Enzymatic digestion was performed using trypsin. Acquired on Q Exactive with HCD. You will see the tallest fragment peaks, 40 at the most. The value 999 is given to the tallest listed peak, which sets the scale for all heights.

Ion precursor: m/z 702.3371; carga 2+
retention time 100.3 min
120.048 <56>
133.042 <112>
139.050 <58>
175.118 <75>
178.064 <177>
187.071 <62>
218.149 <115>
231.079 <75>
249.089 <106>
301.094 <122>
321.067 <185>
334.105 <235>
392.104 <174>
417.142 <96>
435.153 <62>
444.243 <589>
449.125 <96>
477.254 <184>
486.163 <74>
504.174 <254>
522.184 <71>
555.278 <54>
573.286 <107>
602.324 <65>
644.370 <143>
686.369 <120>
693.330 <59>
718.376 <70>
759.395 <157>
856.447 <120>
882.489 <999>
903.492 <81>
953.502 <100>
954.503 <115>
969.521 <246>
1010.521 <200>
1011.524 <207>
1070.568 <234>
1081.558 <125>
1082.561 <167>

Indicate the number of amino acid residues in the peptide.
13 residues.

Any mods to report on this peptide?
Yes, list oxidation on M3.

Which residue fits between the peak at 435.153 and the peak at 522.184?
Spacing 87.031 -> serine (S), residue mass 87.032.

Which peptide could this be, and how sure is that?
DAM[+15.9949]TSPVLEPEAK
Certainty: high

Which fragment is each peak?
ion	m/z
b2	187.071
y2	218.149
internal-M[+15.9949]T-H2O	231.079
internal-M[+15.9949]T	249.089
b3	334.105
b4-H2O	417.142
b4	435.153
y4	444.243
b5-H2O	504.174
b5	522.184
y5-H2O	555.278
y5	573.286
y6	686.369
prec-H2O 2+	693.330
y8	882.489
y9	969.521
y10	1070.568

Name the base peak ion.
The ion y8 accounts for m/z 882.489: the last 8 residues (PVLEPEAK), charge 1+.

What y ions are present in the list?
y2, y4, y5, y6, y8, y9 and y10.

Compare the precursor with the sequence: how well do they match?
Since the calculated m/z is 702.3398, the error works out to -3.8 ppm.

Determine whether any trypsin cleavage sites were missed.
No missed cleavages.